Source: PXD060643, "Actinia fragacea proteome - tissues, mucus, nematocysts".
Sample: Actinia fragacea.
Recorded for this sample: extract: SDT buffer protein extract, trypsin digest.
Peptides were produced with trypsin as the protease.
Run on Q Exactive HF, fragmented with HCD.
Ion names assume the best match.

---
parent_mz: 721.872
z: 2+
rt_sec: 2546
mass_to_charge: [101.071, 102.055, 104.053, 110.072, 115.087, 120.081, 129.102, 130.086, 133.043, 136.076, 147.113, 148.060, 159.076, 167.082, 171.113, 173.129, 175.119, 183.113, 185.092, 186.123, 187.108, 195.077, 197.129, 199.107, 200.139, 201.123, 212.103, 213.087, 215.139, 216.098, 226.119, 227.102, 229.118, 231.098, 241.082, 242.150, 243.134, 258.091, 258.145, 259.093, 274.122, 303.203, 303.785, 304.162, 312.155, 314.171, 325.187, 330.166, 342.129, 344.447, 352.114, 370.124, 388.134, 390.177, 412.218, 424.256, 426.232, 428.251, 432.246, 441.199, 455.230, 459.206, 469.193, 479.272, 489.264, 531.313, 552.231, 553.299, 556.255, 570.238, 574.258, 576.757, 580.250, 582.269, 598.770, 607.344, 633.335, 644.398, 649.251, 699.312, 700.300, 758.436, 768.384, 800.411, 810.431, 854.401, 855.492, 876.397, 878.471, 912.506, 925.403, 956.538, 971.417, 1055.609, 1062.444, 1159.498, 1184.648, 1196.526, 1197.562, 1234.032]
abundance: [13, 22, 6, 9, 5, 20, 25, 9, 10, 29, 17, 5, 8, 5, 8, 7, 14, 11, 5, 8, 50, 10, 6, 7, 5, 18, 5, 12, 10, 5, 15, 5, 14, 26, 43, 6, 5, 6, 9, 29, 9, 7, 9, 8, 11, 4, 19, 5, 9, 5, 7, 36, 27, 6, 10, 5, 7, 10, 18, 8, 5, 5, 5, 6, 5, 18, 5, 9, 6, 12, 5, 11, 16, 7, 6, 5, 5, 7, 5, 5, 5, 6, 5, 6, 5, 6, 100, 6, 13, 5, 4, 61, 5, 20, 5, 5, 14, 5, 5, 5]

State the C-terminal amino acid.
Residue: lysine (K).

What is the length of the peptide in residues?
The peptide has 13 residues.

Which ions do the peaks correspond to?
- a1, 102.055
- y1-H2O, 129.102
- y1-NH3, 130.086
- y1, 147.113
- a2, 231.098
- b2-H2O, 241.082
- b2, 259.093
- y3, 303.203
- int(DLT-H2O), 312.155
- int(PNL), 325.187
- int(DLT), 330.166
- int(PNLV), 424.256
- int(LTPN), 426.232
- y8^2+, 428.251
- y4, 432.246
- int(EDLT), 459.206
- b4-H2O, 469.193
- y5, 531.313
- int(PNLVE), 553.299
- b5-H2O, 570.238
- y6, 644.398
- y7, 758.436
- y8, 855.492
- y9, 956.538
- y11, 1184.648
- b11, 1197.562

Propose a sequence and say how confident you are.
EEDLTPNLVEGVK
Match confidence: 0.99
Not ruled out: none

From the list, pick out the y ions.
y1, y3, y4, y5, y6, y7, y8, y9 and y11.

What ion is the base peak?
At m/z 855.492 the ion is y8, which denotes the last 8 residues (PNLVEGVK), charge 1+.

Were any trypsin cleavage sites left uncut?
It has none.